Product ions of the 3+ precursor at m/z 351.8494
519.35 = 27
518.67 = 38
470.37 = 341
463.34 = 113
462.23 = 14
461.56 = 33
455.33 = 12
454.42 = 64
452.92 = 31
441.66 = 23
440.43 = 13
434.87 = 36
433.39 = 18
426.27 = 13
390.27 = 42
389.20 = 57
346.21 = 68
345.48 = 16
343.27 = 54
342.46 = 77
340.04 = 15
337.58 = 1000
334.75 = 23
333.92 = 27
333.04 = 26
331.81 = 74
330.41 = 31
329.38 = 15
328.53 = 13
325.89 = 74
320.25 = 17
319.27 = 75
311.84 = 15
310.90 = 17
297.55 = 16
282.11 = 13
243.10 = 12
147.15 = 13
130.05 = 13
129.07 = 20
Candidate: [Carbamyl]-AARWHNQK
Match confidence: probable
Mods: carbamylation on the N-terminus; Elemental formula: C45H68N18O12; Calculated mass: 1052.5264 Da; Species: Bacillus subtilis; Residues whose order the peaks leave open: R3-H5, N6-Q7
Annotated peaks:
519.35 = 27 = none
518.67 = 38 = none
470.37 = 341 = y7^2
463.34 = 113 = none
462.23 = 14 = none
461.56 = 33 = none
455.33 = 12 = none
454.42 = 64 = b7^2
452.92 = 31 = none
441.66 = 23 = none
440.43 = 13 = none
434.87 = 36 = y6^2
433.39 = 18 = none
426.27 = 13 = none
390.27 = 42 = none
389.20 = 57 = y3
346.21 = 68 = none
345.48 = 16 = none
343.27 = 54 = none
342.46 = 77 = none
340.04 = 15 = none
337.58 = 1000 = none
334.75 = 23 = none
333.92 = 27 = none
333.04 = 26 = none
331.81 = 74 = none
330.41 = 31 = none
329.38 = 15 = none
328.53 = 13 = none
325.89 = 74 = none
320.25 = 17 = none
319.27 = 75 = none
311.84 = 15 = none
310.90 = 17 = none
297.55 = 16 = none
282.11 = 13 = none
243.10 = 12 = none
147.15 = 13 = none
130.05 = 13 = none
129.07 = 20 = none

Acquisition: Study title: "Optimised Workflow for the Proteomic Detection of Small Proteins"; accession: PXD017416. The sample originates from Bacillus subtilis subsp. subtilis str. 168. Conditions of this sample: strain: 168 trp+; material: cells; extract: Lys-C digest; method: LTQ Orbitrap Elite, CID. Ions fragmented via CID. Fragment m/z values are accurate only to about 0.5.